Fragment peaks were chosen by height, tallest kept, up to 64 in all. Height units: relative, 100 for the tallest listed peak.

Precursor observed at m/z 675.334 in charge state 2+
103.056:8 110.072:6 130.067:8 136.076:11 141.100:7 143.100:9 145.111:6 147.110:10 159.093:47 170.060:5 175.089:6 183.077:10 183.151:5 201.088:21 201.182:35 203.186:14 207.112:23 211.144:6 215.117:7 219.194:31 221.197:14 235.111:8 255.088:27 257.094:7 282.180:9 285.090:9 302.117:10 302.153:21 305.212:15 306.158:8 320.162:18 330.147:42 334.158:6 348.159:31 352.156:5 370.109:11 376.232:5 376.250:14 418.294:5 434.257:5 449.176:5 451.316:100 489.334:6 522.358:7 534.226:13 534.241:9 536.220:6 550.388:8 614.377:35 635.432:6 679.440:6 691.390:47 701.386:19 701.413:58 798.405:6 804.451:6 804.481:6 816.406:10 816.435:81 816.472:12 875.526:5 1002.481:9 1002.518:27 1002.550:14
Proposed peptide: [Acetyl]-ASFWDSYK[iTRAQ8plex] 0.99
Formula: C57[13C]7H88N13[15N]O18 | Explained intensity: 48% | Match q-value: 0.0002
Explained peaks:
451.316,y1
816.435,y4
701.413,y3
159.093,immonium W
330.147,b3-H2O
614.377,y2
348.159,b3
1002.518,y5
201.088,b2
320.162,a3
305.212,intact tag
136.076,immonium Y
183.077,b2-H2O
534.241,b4

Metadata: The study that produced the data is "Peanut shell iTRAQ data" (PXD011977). This one is from Arachis hypogaea. For digestion, trypsin was used. Recorded on TripleTOF 5600.